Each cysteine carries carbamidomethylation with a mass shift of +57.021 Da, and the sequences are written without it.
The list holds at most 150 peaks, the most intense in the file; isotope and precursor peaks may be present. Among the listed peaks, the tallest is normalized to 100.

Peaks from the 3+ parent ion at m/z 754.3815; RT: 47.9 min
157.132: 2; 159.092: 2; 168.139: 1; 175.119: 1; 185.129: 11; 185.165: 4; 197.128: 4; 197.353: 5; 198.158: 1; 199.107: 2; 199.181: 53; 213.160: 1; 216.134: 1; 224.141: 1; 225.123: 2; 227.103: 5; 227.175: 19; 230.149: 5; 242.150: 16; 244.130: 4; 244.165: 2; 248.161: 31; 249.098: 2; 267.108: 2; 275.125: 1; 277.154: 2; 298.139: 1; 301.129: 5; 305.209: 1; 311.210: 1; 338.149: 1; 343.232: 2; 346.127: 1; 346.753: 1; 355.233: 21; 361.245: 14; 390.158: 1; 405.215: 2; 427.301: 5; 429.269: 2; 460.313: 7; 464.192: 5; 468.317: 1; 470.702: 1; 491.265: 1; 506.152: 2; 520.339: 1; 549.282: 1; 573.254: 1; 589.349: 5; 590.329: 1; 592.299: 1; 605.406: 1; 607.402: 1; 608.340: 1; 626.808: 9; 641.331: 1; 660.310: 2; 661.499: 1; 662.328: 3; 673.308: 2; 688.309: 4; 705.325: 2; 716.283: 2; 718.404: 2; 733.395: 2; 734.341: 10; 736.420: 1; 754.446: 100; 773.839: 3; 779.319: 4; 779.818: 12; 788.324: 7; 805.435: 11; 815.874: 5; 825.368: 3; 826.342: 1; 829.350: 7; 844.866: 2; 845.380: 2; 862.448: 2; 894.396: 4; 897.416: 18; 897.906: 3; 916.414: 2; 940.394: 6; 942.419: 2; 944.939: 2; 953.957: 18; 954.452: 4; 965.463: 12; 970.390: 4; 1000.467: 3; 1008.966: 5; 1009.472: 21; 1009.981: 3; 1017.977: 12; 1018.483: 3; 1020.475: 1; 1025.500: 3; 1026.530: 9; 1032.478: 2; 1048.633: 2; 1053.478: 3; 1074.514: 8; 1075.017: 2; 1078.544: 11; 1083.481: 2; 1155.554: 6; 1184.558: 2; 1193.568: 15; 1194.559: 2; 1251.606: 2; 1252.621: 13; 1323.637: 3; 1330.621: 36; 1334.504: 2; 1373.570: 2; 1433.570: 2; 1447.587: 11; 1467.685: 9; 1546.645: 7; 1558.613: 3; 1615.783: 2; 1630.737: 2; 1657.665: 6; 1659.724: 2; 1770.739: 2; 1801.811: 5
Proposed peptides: {"ILQLYYHHDLCSEEVITK": 0.99}
Calculated mass: 2260.1198 Da; Mass error: +1.3 ppm; Precursor neutral mass: 2260.123 Da
Interpreted peaks:
199.181,a2
1330.621,y11
248.161,y2
1009.472,y16-NH3 2+
355.233,b3
227.175,b2
953.957,y15 2+
897.416,y14 2+
242.150,LQ internal
1193.568,y10
361.245,y3
965.463,y8
1017.977,y16 2+
1078.544,y9
805.435,y7
734.341,y12 2+
1467.685,y12
1074.514,y17 2+
460.313,y4
1008.966,y16-H2O 2+
230.149,y2-H2O
301.129,YH internal
1801.811,b14
815.874,y13 2+
464.192,YYH internal
589.349,y5
954.452,y15 2+ 13C
185.165,VI-CO internal
1018.483,y16 2+ 13C
1009.981,y16-NH3 2+ 13C
1630.737,y13
405.215,QLY internal
944.939,y15-H2O 2+
277.154,LY internal
1075.017,y17 2+ 13C
343.232,y3-H2O
942.419,b15-NH3 2+
718.404,y6
506.152,CSEE internal
468.317,b4
275.125,HH internal
213.160,VI internal
592.299,b9 2+

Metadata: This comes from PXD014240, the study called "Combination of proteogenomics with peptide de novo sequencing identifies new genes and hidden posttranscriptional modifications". organism=Sordaria macrospora. Digestion of the proteins employed trypsin.